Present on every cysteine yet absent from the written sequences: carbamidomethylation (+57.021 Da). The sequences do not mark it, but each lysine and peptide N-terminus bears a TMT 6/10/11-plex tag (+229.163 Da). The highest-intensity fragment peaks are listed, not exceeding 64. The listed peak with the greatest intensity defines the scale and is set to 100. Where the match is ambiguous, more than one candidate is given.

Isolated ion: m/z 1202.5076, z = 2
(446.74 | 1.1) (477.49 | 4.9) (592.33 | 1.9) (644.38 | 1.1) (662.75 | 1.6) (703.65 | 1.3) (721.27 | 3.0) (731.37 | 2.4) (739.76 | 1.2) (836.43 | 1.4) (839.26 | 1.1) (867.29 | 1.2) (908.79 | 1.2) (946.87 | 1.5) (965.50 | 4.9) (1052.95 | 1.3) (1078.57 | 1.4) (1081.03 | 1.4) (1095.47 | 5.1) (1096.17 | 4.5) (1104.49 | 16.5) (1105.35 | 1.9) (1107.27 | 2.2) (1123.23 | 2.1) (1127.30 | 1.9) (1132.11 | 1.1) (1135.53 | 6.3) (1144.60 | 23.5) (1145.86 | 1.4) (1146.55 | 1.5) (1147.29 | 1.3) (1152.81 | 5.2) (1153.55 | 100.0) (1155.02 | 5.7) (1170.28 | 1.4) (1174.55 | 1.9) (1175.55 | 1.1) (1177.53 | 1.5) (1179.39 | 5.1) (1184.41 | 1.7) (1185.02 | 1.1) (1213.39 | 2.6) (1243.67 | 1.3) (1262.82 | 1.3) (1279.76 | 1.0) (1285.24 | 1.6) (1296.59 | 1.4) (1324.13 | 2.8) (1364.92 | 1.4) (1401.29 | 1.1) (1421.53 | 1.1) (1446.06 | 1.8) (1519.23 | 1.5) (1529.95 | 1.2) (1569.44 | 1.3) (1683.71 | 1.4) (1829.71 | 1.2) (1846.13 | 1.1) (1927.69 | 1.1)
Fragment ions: 477.49 = y2 | 721.27 = y4 | 965.50 = y6 | 1179.39 = y8 | 731.37 = b5-H3PO4 | 1829.71 = b14-H3PO4 | 1153.55 = prec-H3PO4++
Sequence: ESSES[Phospho]TNT[Phospho]TIEDEDTK [less likely, 30%]; ESSES[Phospho]T[Phospho]NTTIEDEDTK [less likely, 15%]; ESS[Phospho]ESTNT[Phospho]TIEDEDTK [less likely, 15%]; ESSEST[Phospho]NT[Phospho]TIEDEDTK [less likely, 10%]; something else [less likely, 30%]
Same sequence; the site is what is uncertain.
Measured neutral mass: 2403.001 Da

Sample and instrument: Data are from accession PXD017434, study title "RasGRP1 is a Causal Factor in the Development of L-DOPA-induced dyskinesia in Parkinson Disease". Organism(s): Mus musculus. Recorded for this sample: material: striatum; treatment: L-DOPA; extract: phosphopeptide enrichment (Fe-NTA). Enzymatic digestion was performed using trypsin. MS/MS on Orbitrap Fusion, fragmentation by CID. Low-resolution MS/MS; allow 0.5 m/z on fragment masses.